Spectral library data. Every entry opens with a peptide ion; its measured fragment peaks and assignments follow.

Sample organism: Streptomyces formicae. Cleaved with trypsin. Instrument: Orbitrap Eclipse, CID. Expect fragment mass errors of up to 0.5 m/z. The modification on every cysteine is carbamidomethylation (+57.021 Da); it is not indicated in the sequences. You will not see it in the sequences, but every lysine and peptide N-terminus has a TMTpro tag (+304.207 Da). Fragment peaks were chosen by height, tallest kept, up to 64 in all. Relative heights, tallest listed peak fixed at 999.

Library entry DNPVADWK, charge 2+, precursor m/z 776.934
-----
- 420.3 (325) "b1"
- 451.3 (339) "y1"
- 508.4 (89)
- 522.3 (63)
- 534.3 (254) "b2"
- 586.3 (98)
- 637.4 (999) "y2"
- 638.2 (70) "y2 isotope"
- 702.4 (58) "a4"
- 703.4 (72)
- 712.4 (65) "b4-H2O"
- 715.4 (132)
- 716.5 (152)
- 724.4 (218)
- 727.2 (78)
- 730.4 (214) "b4"
- 732.5 (57)
- 734.3 (71)
- 739.3 (216)
- 741.7 (832)
- 742.6 (58)
- 744.6 (63)
- 746.4 (67)
- 750.6 (336)
- 751.2 (82)
- 752.5 (221) "y3"
- 755.5 (81)
- 758.9 (108)
- 759.4 (122)
- 764.9 (99)
- 767.9 (333) "prec-H2O²⁺"
- 768.4 (137)
- 801.4 (158) "b5"
- 823.5 (246) "y4"
- 824.0 (78)
- 824.5 (92)
- 838.5 (99)
- 861.4 (74)
- 861.9 (140)
- 885.8 (73)
- 890.5 (71)
- 916.5 (919) "b6"
- 917.5 (134) "b6 isotope"
- 968.1 (163)
- 982.5 (82)
- 983.1 (73)
- 983.6 (64)
- 984.1 (136)
- 984.7 (66)
- 1019.6 (387) "y6"
- 1084.6 (94) "b7-H2O"
- 1102.6 (143) "b7"
- 1133.6 (455) "y7"
- 1134.6 (106) "y7 isotope"
- 1248.6 (57)
- 1323.7 (135)
- 1391.7 (158)
- 1392.8 (345)
- 1393.8 (154)
- 1394.8 (202)
- 1395.8 (303)
- 1396.8 (204)
- 1397.7 (328)
- 1398.8 (203)
-----
Est. probability: 99%

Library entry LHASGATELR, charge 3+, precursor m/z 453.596
-----
- 264.2 (113)
- 278.1 (539) "b2²⁺"
- 278.7 (54)
- 288.2 (314) "y2"
- 299.7 (45)
- 305.3 (36)
- 313.7 (233) "b3²⁺"
- 314.2 (67)
- 348.3 (54)
- 357.2 (195) "b4²⁺"
- 357.6 (66)
- 358.1 (95)
- 359.2 (38)
- 376.8 (33)
- 385.7 (56) "b5²⁺"
- 402.8 (49) "y8²⁺"
- 404.6 (37)
- 416.3 (35)
- 416.7 (53)
- 417.4 (56)
- 418.2 (789) "b1"
- 418.7 (419)
- 421.2 (85) "b6²⁺"
- 421.7 (56)
- 427.6 (164)
- 432.0 (41)
- 432.7 (48)
- 435.2 (63)
- 435.8 (113)
- 436.4 (35)
- 437.2 (33)
- 438.6 (36)
- 439.1 (78)
- 441.4 (225)
- 441.9 (120)
- 442.2 (83)
- 444.2 (32)
- 444.7 (170)
- 447.2 (33)
- 447.7 (999) "prec-H2O³⁺"
- 448.4 (37)
- 462.9 (37)
- 471.7 (46)
- 477.3 (65)
- 518.2 (76) "y4"
- 522.4 (34)
- 527.3 (238) "b8-H2O²⁺ or a2"
- 527.8 (75)
- 536.3 (166) "b8²⁺"
- 536.8 (100)
- 548.4 (136)
- 549.2 (48)
- 555.4 (110) "b2"
- 589.4 (35) "y5"
- 600.8 (55)
- 601.8 (37)
- 602.4 (46)
- 602.9 (37)
- 646.3 (175) "y6"
- 647.3 (39) "y6 isotope"
- 733.4 (265) "y7"
- 734.3 (86) "y7 isotope"
- 804.4 (102) "y8"
- 805.4 (40) "y8 isotope"
-----
Est. probability: 99%